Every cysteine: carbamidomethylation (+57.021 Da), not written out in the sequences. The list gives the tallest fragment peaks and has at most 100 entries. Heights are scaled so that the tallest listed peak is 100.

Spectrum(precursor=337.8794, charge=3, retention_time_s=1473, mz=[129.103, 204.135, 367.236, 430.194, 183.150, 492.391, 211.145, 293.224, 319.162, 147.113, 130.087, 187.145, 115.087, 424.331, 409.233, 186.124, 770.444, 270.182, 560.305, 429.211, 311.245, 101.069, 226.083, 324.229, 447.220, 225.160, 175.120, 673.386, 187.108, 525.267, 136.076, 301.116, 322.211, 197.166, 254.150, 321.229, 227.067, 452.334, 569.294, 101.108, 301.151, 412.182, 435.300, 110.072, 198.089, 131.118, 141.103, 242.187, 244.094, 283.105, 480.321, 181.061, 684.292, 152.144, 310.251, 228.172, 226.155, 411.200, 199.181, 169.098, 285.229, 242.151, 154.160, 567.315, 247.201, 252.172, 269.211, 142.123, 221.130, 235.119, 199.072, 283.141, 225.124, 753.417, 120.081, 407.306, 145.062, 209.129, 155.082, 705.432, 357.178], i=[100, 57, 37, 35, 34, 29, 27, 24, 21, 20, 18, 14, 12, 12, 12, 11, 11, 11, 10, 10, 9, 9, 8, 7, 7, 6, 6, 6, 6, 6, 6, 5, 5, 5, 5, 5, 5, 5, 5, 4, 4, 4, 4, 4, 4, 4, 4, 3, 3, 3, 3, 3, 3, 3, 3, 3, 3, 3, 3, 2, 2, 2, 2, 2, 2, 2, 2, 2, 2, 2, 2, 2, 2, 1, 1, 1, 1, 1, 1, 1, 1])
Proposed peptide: IKPLLQDGK - 0.99
Modifications: none; Precursor mass error: +3.9 ppm; Cleavages seen: 7 of 8; Observed mass: 1010.616 Da; Residues whose order the peaks leave open: I1-K2
Annotation: {"y1-H2O": 129.10, "y2": 204.14, "y4-NH3": 430.19, "y3": 319.16, "y1": 147.11, "y1-NH3": 130.09, "y2-H2O": 186.12, "y7": 770.44, "y5": 560.31, "y4-H2O": 429.21, "a3": 311.25, "internal PLL": 324.23, "y4": 447.22, "b2-NH3": 225.16, "y6": 673.39, "y2-NH3": 187.11, "internal QDG": 301.12, "b3-NH3": 322.21, "b3-H2O": 321.23, "immonium K": 101.11, "y3-H2O": 301.15, "b4-NH3": 435.30, "b2": 242.19, "internal PLLQD": 567.32, "y7-NH3": 753.42, "internal LQD": 357.18}

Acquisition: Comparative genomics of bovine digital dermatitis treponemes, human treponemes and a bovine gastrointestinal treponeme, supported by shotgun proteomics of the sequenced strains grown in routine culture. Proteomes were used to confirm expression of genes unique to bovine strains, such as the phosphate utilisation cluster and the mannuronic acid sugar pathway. Conditions of this sample: material: cell pellet. Proteins were proteolysed with trypsin. Run on Q Exactive.